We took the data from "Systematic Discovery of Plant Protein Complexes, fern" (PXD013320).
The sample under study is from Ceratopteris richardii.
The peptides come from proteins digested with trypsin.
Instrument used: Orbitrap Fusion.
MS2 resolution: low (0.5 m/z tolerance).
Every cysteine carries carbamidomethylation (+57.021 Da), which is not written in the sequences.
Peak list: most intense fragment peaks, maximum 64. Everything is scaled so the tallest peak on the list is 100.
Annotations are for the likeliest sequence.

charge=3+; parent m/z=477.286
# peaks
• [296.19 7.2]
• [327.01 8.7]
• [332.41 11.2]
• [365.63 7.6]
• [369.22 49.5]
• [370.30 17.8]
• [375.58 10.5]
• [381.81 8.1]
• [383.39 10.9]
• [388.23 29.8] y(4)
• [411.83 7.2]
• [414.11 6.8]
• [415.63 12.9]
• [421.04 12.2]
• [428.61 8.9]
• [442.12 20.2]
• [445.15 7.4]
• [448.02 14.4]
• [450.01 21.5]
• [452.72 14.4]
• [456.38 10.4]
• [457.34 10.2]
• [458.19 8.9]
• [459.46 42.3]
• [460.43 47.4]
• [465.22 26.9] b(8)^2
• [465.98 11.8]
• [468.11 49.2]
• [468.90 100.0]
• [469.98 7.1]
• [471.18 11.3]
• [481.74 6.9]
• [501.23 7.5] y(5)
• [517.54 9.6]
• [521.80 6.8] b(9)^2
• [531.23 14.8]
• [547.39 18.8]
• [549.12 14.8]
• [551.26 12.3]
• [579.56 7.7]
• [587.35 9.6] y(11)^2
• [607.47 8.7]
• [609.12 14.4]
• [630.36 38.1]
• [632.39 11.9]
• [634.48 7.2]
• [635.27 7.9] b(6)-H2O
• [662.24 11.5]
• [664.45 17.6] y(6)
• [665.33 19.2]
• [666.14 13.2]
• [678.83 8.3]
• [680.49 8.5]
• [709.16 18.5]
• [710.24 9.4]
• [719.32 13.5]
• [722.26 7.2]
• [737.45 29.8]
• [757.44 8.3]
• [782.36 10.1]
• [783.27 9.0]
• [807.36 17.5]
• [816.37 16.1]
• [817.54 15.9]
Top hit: KKPDPSIYIVAAK [98%]
Mods: none
Elemental formula: C67H112N16O18
Theoretical neutral mass: 1428.8341 Da
Bond coverage: 4 of 12